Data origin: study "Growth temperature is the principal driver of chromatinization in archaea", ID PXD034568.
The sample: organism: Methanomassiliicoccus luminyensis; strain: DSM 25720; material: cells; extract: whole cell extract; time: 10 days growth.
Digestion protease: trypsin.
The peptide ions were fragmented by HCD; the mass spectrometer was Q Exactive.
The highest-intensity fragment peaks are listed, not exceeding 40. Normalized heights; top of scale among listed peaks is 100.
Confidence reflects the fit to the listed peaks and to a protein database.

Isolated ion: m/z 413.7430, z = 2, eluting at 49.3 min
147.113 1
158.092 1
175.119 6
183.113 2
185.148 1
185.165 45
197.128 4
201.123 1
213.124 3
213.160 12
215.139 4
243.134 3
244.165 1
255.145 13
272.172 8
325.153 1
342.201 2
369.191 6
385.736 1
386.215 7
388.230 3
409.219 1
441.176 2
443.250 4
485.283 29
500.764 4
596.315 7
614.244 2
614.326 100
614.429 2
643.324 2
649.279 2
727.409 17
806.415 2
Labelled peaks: 158.092 (y1-NH3), 175.119 (y1), 185.165 (a2), 213.160 (b2), 215.139 (int IE-CO), 243.134 (int IE), 255.145 (y2-NH3), 272.172 (y2), 342.201 (b3), 369.191 (y3-NH3), 386.215 (y3), 485.283 (y4), 596.315 (y5-H2O), 614.326 (y5), 727.409 (y6)
Likeliest peptide: VIEVNPR 0.99
Molecular formula: C36H63N11O11 | Theoretical neutral mass: 825.4709 Da | Precursor mass error: +0.7 ppm | Matched intensity: 87% | Bond coverage: 6 of 6 | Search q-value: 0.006 | Residues whose order the peaks leave open: none